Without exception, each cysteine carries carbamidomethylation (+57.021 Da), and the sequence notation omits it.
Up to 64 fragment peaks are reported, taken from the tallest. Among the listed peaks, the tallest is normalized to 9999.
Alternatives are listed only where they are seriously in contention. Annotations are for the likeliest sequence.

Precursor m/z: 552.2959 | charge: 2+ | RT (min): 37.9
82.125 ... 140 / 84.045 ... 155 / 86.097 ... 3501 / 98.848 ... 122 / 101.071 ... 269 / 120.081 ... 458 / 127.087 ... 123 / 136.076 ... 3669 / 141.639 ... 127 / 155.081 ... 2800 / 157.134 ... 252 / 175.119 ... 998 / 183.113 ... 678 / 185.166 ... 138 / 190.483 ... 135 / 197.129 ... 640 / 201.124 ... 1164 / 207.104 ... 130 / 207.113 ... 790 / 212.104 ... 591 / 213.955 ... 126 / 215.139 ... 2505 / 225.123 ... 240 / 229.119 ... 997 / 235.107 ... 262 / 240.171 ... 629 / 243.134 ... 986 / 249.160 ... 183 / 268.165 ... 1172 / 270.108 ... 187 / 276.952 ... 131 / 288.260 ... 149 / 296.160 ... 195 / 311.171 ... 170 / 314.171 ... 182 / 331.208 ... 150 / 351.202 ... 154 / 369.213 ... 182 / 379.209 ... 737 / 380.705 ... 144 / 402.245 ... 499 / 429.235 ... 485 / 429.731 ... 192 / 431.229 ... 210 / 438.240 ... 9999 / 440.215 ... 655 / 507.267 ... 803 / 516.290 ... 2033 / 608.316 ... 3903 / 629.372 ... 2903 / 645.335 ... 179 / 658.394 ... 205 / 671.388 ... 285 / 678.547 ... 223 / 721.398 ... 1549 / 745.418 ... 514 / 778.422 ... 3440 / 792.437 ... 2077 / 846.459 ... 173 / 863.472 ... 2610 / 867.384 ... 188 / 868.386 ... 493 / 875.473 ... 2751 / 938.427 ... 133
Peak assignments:
| m/z | ion |
|---|---|
| 175.12 | y1 +R |
| 379.21 | y3 +GF |
| 507.27 | y4 +Q |
| 608.32 | y5 +T |
| 721.40 | y6 +I |
| 778.42 | y7 +G |
| 875.47 | y8 +P |
| 438.24 | y8++ |
| 229.12 | b2 +LD |
| 380.71 | y7-H2O++ |
| 429.24 | y8-H2O++ |
| 429.73 | y8-NH3++ |
| 201.12 | a2 |
| 127.09 | internal PG-CO |
| 155.08 | internal PG |
| 197.13 | internal IT-H2O |
| 215.14 | internal IT |
| 268.17 | internal PGI |
| 270.11 | internal DPG |
| 369.21 | internal PGIT |
| 84.05 | Imm-Q-NH3 |
| 86.10 | Imm-L/I |
| 101.07 | Imm-Q |
| 120.08 | Imm-F |
Potential peptides: {"LDPGITQGFR": "very strong"}
Intensity explained: 62%
Backbone bonds with an ion: 7 of 9
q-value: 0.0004
Source protein: L-threonylcarbamoyladenylate synthase (slr0006, Q55667)
Residues: 107-116
Stretches of unproven order: L1-D2, G8-F9

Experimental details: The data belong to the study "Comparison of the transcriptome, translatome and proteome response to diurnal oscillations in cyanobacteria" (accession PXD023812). The sample comes from Synechocystis sp. PCC 6803 substr. GT-I. Bead-beating lysis in 8 M urea/TEAB, DTT/CAA reduction-alkylation, Lys-C then trypsin digestion, C18 Sep-Pak cleanup; nanoLC on 50 cm C18 column, 90 min gradient, Q Exactive HF data-dependent Top 8 acquisition. Conditions of this sample: strain: PCC 6803 substrain GT-I; material: cells; medium: BG-11; setting: turbidostat photobioreactor, artificial day-night light regime, 7% CO2. Protease for the digest: trypsin. How were the spectra acquired? On Q Exactive HF, using HCD.